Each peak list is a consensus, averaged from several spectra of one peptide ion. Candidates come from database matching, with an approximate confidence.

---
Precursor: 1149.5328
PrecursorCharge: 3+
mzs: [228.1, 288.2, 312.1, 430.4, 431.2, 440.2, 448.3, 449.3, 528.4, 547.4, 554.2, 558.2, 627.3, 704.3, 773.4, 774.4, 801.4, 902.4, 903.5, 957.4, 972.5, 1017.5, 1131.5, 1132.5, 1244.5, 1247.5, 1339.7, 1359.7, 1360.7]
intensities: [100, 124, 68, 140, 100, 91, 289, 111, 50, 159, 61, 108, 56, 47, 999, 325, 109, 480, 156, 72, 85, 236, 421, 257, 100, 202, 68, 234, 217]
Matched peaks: 288.2 is y2 +IR, 448.3 is y3 +C[Carbamidomethyl], 547.4 is y4 +V, 773.4 is y6 +PE, 902.4 is y7 +E, 1017.5 is y8 +D, 1132.5 is y9 +N[Deamidated], 1247.5 is y10 +D, 1360.7 is y11 +L, 801.4 is y14(2+) +AGL, 440.2 is b4-18, 1339.7 is b13-17, 430.4 is a4 or y3-18, 449.3 is y3 13C, 774.4 is y6 13C, 903.5 is y7 13C
Sequences that fit:
1. VATWVNGNESGQLIESC[Carbamidomethyl]AGLLDN[Deamidated]DEPEVC[Carbamidomethyl]IR (confidence 0.50)
2. VATWVN[Deamidated]GNESGQLIESC[Carbamidomethyl]AGLLDNDEPEVC[Carbamidomethyl]IR (confidence 0.35)
3. VATWVNGN[Deamidated]ESGQLIESC[Carbamidomethyl]AGLLDNDEPEVC[Carbamidomethyl]IR (confidence 0.05)
These differ only in where the modification sits.

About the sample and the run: The sample under study is from Escherichia coli. The peptide ions were fragmented by HCD. Fragments were measured at unit resolution, so match them within 0.5 m/z.